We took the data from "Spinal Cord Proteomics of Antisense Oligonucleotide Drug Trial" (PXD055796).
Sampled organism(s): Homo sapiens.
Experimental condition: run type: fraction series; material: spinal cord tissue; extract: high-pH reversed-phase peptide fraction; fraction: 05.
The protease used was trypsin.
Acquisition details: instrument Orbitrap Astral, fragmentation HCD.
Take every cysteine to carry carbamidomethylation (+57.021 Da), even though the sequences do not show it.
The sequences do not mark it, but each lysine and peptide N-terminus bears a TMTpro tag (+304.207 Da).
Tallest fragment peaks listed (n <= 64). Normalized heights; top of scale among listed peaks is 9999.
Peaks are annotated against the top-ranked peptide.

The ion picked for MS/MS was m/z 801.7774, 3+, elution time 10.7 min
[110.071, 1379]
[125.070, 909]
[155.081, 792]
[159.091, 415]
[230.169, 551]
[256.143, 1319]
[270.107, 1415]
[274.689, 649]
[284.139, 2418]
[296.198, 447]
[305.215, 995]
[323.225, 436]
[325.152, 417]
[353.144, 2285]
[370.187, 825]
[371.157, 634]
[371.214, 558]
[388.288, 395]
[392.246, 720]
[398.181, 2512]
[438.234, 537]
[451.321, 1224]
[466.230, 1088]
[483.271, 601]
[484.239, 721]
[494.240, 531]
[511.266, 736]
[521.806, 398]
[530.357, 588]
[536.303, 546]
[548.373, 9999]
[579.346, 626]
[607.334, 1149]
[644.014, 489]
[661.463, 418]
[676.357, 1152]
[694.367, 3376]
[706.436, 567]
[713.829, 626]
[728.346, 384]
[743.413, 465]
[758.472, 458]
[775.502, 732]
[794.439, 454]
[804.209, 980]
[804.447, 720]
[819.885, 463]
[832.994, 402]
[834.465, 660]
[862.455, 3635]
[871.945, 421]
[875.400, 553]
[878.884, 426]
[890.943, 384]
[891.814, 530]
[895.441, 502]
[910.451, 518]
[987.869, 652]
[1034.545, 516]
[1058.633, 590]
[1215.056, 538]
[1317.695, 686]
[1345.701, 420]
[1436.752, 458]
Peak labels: {"int PG": 155.081, "immonium W": 159.091, "int PW-CO": 256.143, "int PGD": 270.107, "y2^2": 274.689, "int PW": 284.139, "whole tag": 305.215, "int PGDT": 371.157, "b1": 392.246, "int PWN": 398.181, "y1": 451.321, "int PGDTL": 484.239, "int LPWN": 511.266, "b3": 536.303, "y2": 548.373, "a4": 579.346, "b4": 607.334, "y3": 661.463, "b5-H2O": 676.357, "b5": 694.367, "y4-NH3": 758.472, "y4": 775.502, "a7": 834.465, "b7": 862.455, "y6": 1058.633, "a12": 1317.695, "b12": 1345.701}
First choice: SGSASPAPGDTLPWNLPK - almost certain, 99%
Mods: only the fixed ones | Molecular formula: C96[13C]14H173N23[15N]4O32 | Calculated monoisotopic mass: 2402.3091 Da | Precursor mass error: +0.5 ppm | Intensity explained: 63% | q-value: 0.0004 | Species: Homo sapiens | Order taken from the database: G2-S3, P6-A7, P8-L12, P13-W14